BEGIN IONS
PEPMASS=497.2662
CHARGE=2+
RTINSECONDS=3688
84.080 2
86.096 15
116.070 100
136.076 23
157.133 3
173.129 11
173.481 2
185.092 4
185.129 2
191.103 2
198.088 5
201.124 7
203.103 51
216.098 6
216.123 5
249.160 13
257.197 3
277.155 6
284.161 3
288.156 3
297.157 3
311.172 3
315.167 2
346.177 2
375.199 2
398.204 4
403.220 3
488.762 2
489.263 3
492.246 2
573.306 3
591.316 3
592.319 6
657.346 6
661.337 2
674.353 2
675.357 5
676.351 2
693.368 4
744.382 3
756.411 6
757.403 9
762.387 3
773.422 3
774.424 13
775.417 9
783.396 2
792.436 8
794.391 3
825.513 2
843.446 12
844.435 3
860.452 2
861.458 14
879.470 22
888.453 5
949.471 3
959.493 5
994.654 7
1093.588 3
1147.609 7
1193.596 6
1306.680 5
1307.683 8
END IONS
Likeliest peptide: YLNTVTVSP
Estimated confidence: 99%
Also possible: none in contention
Monoisotopic mass: 992.5179 Da; Mass error: -0.0 ppm; Bond coverage: 5 of 8; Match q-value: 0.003; Protein: Small ribosomal subunit protein RACK1 (RACK1, P63244); Species: Homo sapiens; Observed mass: 992.518 Da
Assigned peaks:
y1 116.070
y2 203.103
immonium Y 136.076
immonium L/I 86.096
a2 249.160
int TV-CO 173.129
int TV 201.124
int NT 216.098
b2 277.155
int NT-H2O 198.088
y2-H2O 185.092
y4 403.220
b5-H2O 573.306
int NTV-H2O 297.157
int TVS 288.156
y3-H2O 284.161
b5 591.316
b7-H2O 773.422
b8-H2O 860.452
b4 492.246
b6-H2O 674.353
int NTV 315.167

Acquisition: Derived from Homo sapiens. Proteolytic digestion was not part of the sample preparation. Instrument used: Orbitrap Fusion.